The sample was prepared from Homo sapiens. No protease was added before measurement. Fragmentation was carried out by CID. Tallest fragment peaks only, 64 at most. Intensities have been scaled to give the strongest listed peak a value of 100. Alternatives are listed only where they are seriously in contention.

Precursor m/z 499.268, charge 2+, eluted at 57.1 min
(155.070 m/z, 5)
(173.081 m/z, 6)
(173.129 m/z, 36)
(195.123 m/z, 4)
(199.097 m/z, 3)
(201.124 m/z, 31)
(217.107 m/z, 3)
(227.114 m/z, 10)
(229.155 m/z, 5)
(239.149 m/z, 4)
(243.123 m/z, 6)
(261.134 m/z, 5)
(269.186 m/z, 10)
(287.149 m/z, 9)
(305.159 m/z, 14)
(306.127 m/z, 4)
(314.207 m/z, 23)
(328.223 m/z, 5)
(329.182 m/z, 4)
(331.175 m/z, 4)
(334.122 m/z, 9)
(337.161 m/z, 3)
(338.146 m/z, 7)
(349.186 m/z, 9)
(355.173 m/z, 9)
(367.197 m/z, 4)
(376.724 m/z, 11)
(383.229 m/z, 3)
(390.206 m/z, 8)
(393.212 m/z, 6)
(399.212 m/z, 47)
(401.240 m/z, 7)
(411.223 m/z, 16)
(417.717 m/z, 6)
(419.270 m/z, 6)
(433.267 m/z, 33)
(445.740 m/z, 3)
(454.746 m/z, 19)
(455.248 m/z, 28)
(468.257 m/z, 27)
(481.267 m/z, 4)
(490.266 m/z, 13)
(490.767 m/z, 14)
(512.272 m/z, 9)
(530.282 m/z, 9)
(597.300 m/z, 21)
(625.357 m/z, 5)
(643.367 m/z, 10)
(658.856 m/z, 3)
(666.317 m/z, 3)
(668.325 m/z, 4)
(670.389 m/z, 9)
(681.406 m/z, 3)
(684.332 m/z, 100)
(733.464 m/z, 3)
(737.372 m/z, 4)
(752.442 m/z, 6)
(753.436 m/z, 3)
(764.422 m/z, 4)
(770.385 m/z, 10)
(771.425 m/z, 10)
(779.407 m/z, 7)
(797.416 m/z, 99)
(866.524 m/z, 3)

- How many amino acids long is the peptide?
  Its length is 9 residues.

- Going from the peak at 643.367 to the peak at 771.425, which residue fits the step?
  The gap amounts to 128.058; the matching residue is glutamine (Q) at residue mass 128.059.

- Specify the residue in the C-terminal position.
  Alanine (A).

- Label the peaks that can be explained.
  227.11 (y2), 355.17 (y3), 468.26 (y4), 597.30 (y5), 684.33 (y6), 797.42 (y7), 399.21 (y7(2+)), 201.12 (b2), 314.21 (b3), 401.24 (b4), 530.28 (b5), 643.37 (b6), 771.43 (b7), 454.75 (b8(2+)), 337.16 (y3-18), 338.15 (y3-17), 666.32 (y6-18), 779.41 (y7-18), 390.21 (y7-18(2+)), 383.23 (b4-18), 512.27 (b5-18), 625.36 (b6-18), 445.74 (b8-18(2+)), 173.13 (a2), 490.27 (precursor-18(2+)), 490.77 (precursor-18(2+) 13C)

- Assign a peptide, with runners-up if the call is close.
  1) SLLSELQHA | 0.99

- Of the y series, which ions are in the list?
  y2, y3, y4, y5, y6 and y7.

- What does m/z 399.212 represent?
  Identity of m/z 399.212: y7(2+) - the last 7 residues (LSELQHA), charge 2+.